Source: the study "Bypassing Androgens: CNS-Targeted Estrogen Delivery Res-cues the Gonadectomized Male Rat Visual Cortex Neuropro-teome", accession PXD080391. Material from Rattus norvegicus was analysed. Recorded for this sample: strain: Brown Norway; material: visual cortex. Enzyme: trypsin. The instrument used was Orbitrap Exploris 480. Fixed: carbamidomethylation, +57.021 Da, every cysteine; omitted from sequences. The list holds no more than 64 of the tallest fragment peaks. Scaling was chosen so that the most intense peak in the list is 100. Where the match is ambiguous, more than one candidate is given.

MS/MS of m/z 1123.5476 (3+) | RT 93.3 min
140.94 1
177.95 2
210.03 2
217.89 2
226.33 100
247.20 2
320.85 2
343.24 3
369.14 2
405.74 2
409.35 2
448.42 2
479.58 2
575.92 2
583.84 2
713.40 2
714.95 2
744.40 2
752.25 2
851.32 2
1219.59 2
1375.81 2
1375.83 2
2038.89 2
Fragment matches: 343.24 y3; 713.40 y6; 1375.81 y13; 752.25 b6; 851.32 b7
Match: DPCSYEVLQASDIMDGPDPGAPVKLPCLPVK
Confidence: low